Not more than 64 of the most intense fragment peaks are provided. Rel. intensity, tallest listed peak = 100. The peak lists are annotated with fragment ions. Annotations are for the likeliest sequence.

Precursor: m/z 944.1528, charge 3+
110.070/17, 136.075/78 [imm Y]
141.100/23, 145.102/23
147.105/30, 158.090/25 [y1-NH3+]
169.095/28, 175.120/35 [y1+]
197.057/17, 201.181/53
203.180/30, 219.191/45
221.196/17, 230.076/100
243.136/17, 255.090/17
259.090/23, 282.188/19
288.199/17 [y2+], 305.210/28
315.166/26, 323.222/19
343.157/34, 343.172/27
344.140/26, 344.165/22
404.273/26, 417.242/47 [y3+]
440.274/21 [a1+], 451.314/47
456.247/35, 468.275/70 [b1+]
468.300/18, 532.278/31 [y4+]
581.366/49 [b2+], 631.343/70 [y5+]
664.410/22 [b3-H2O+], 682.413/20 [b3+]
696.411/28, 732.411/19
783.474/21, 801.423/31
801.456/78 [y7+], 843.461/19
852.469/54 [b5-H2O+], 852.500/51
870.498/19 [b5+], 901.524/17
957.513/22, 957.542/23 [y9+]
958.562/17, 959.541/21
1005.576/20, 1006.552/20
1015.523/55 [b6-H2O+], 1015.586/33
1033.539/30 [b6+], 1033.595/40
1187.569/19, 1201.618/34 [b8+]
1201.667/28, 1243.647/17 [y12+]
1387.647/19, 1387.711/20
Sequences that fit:
* [iTRAQ8plex]-YLTTSYPALEGSGNDGVAVVDELR: almost certain
Mods: an iTRAQ 8-plex tag on the N-terminus | Calculated monoisotopic mass: 2829.4339 Da | Share of listed intensity explained: 40% | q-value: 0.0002

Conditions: Species of origin: Arachis hypogaea. Recorded for this sample: run type: fraction series; material: shell; extract: high-pH reversed-phase peptide fraction; itraq channels: mixed treatment conditions. Digested with trypsin. MS used: TripleTOF 5600.